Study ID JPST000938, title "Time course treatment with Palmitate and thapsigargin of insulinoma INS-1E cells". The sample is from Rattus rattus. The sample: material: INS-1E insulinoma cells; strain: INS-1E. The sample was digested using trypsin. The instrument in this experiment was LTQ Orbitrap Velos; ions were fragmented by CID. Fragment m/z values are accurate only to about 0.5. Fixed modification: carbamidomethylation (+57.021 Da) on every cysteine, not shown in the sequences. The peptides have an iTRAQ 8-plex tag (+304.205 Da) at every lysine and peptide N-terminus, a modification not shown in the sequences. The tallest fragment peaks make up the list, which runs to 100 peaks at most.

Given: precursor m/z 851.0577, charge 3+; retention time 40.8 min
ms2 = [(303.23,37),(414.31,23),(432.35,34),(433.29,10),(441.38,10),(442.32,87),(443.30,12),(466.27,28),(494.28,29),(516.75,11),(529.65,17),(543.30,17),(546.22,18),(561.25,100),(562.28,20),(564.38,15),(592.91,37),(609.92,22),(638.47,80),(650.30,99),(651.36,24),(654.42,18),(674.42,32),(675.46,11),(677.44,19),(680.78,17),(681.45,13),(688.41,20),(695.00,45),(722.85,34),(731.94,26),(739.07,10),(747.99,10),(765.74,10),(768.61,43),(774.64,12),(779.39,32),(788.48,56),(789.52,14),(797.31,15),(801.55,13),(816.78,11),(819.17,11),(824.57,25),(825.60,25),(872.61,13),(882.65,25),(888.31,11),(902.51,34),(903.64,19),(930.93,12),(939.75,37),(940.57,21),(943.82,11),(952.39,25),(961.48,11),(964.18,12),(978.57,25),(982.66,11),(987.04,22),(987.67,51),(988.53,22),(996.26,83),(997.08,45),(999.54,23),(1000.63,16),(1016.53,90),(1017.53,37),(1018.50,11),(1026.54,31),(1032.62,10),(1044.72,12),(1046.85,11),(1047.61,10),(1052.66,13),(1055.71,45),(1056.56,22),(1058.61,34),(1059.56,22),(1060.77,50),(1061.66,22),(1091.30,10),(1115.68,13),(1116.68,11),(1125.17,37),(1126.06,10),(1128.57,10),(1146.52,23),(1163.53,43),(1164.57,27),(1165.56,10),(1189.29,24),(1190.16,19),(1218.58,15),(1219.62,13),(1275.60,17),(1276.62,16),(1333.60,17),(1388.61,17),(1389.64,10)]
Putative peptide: HPDFADACGLM[+15.9949]NNNIEEQR
P(correct): 0.99
Modified residues: oxidation on M11
Precursor mass error: -0.8 ppm
Matched intensity: 57%
Cleavages seen: 17 of 18
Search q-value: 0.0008
Protein match: Dynamin-1-like protein (Dnm1l, O35303)
Measured neutral mass: 2550.151 Da
Order not shown by the fragments: P2-D3
Peak annotations: 303.23 -> y2 | 414.31 -> a1 or y3-H2O | 432.35 -> y3 | 433.29 -> y3 13C | 442.32 -> b1 | 443.30 -> b1 13C | 494.28 -> b6++ | 543.30 -> y4-H2O | 561.25 -> y4 | 562.28 -> y4 13C | 609.92 -> b8++ | 638.47 -> b9++ | 654.42 -> b3 | 674.42 -> y5 | 675.46 -> y5 13C | 695.00 -> b10++ | 768.61 -> b11++ | 788.48 -> y6 | 789.52 -> y6 13C | 801.55 -> b4 | 825.60 -> b12++ | 872.61 -> b5 | 882.65 -> b13++ | 902.51 -> y7 | 903.64 -> y7 13C | 939.75 -> b14++ | 996.26 -> b15++ | 999.54 -> y8-NH3 | 1000.63 -> y8-NH3 13C | 1016.53 -> y8 | 1017.53 -> y8 13C | 1055.71 -> y18++ | 1058.61 -> b7 | 1059.56 -> b7 13C | 1060.77 -> b16++ | 1125.17 -> b17++ | 1163.53 -> y9 | 1164.57 -> y9 13C | 1189.29 -> b18++ | 1218.58 -> b8 | 1219.62 -> b8 13C | 1275.60 -> b9 | 1333.60 -> y11